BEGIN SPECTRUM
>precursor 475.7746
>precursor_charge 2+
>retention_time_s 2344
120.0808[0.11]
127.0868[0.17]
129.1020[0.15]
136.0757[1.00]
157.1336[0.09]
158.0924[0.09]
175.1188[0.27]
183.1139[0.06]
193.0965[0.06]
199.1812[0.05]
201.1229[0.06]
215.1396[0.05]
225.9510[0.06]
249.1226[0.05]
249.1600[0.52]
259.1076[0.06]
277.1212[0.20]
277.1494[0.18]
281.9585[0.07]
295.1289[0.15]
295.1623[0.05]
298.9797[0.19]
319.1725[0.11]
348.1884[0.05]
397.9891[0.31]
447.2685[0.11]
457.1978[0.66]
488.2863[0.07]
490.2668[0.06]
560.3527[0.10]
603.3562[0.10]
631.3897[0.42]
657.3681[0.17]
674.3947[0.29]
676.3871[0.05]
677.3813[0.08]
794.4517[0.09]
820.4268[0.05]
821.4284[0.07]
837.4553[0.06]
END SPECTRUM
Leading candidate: LYALK(+43.01)SGR [0.85]
Monoisotopic mass: 949.5345 Da
Mass error: +0.1 ppm
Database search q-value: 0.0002
From protein: DNA-directed RNA polymerase subunit beta (PTSG_08967, F2ULU0)
Precursor neutral mass: 949.535 Da
Order taken from the database: S6-G7
Matched peaks: 175.1188 is y(1) +R, 319.1725 is y(3) +SG, 490.2668 is y(4) +K(+43.01), 603.3562 is y(5) +L, 674.3947 is y(6) +A, 837.4553 is y(7) +Y, 277.1494 is b(2) +LY, 348.1884 is b(3) +A, 158.0924 is y(1)-17, 657.3681 is y(6)-17, 820.4268 is y(7)-17, 249.1600 is a(2), 136.0757 is Y immonium

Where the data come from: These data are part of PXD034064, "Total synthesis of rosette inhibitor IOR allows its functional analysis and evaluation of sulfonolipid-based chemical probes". Digestion: trypsin.